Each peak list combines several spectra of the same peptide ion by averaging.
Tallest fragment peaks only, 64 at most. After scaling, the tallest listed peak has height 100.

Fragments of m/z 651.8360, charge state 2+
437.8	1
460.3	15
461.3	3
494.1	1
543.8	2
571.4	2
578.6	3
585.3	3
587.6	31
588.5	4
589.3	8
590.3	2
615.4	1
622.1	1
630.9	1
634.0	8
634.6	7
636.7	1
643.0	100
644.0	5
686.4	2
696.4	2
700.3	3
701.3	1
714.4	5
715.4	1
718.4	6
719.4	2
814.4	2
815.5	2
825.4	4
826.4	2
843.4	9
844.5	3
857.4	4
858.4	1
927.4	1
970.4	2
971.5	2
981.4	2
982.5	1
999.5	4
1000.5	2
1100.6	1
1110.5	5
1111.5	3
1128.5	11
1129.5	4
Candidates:
1) ESVIREEGVER 99%
PTMs: none
Monoisotopic mass: 1301.6575 Da
Bond coverage: 6 of 10
Stretches of unproven order: S2-R5, G8-V9
Interpreted peaks:
460.3,y4
461.3,y4 iso1
585.3,b5
587.6,y10 2+
589.3,y5
590.3,y5 iso1
643.0,p-H2O 2+
700.3,y6-H2O
714.4,b6
715.4,b6 iso1
718.4,y6
719.4,y6 iso1
815.5,a7
825.4,b7-H2O
843.4,b7
844.5,b7 iso1
857.4,y7-NH3
858.4,y7-NH3 iso1
970.4,y8-NH3
981.4,b9-H2O
999.5,b9
1000.5,b9 iso1
1110.5,b10-H2O
1128.5,b10
1129.5,b10 iso1

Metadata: The origin of the sample is Escherichia coli. The data were collected using CID fragmentation. Fragments were measured at unit resolution, so match them within 0.5 m/z.